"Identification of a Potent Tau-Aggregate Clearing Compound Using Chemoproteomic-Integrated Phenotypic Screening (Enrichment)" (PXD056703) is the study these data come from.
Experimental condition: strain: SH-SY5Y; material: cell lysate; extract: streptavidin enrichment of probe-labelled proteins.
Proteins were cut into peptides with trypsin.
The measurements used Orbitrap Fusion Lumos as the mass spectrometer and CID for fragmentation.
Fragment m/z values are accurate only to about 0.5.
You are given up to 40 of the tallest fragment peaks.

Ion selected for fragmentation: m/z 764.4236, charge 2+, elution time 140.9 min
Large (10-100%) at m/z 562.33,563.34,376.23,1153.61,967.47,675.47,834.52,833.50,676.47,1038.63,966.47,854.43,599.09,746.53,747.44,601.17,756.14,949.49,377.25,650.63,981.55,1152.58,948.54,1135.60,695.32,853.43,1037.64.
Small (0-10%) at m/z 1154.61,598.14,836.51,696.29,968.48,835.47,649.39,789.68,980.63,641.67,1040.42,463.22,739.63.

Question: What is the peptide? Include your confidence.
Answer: IDVYGFSALWK[TMT6plex] (confident, 99%)

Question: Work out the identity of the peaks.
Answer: 376.23 is y1 | 377.25 is y1 M+1 | 463.22 is a4 | 562.33 is y2 | 601.17 is y8++ | 650.63 is y9++ | 675.47 is y3 | 695.32 is b6 | 746.53 is y4 | 833.50 is y5 | 853.43 is b8 | 948.54 is b9-H2O | 966.47 is b9 | 980.63 is y6 | 1037.64 is y7 | 1152.58 is b10

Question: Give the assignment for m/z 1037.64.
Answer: m/z: 1037.64 | Ion: y7 | Description: the last 7 residues (GFSALWK), charge 1+

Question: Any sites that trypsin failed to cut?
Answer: Zero.